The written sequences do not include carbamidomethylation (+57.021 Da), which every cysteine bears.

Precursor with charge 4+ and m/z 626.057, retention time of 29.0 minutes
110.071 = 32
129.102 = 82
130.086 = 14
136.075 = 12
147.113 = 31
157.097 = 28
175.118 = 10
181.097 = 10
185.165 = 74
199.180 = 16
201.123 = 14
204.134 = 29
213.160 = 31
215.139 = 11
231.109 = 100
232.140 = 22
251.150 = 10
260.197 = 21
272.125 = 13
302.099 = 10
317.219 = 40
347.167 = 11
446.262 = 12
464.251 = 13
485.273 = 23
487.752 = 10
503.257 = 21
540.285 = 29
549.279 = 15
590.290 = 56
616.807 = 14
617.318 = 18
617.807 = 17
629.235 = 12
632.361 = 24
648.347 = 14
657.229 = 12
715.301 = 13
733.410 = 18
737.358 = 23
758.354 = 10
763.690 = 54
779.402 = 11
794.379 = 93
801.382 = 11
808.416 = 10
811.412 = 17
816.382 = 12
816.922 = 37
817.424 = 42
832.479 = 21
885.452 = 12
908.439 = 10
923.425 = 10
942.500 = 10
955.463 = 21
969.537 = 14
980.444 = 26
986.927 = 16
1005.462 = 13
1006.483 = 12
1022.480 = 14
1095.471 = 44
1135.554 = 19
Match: VLTCEEHPNSDHLHVTTVDLGK
How sure: 0.99
Modified residues: only the fixed ones; Elemental formula: C106H169N31O37S; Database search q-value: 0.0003; Source protein: Phenylalanine--tRNA ligase beta subunit (pheT, A0A2A6EHW7); Position in protein: 53-74; Taxon: Prevotella intermedia; Observed mass: 2500.199 Da; Stretches of unproven order: T3-E6, P8-L13, T17-D19
Peak assignments: 147.113 = y(1)+ | 204.134 = y(2)+ | 317.219 = y(3)+ | 632.361 = y(6)+ | 733.410 = y(7)+ | 832.479 = y(8)+ | 969.537 = y(9)+ | 485.273 = y(9)++ | 816.922 = y(15)++ | 885.452 = y(16)++ | 763.690 = y(20)+++ | 801.382 = y(21)+++ | 213.160 = b(2)+ | 129.102 = y(1)-H2O+ | 130.086 = y(1)-NH3+ | 185.165 = a(2)+ | 110.071 = Imm-H | 817.424 = y(15)++ isotope
Probable second peptide in the scan: LDNEM(ox)SVADLK [z=2] - 260.197 = y(2)+ | 446.262 = y(4)+ | 779.402 = y(7)+ | 908.439 = y(8)+ | 1022.480 = y(9)+

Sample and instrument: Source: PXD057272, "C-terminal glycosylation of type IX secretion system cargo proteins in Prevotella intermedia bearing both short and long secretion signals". The biological source of the sample is Prevotella intermedia ATCC 25611 = DSM 20706. The protein sample was treated with trypsin for digestion. Instrument for these spectra: Orbitrap Fusion Lumos.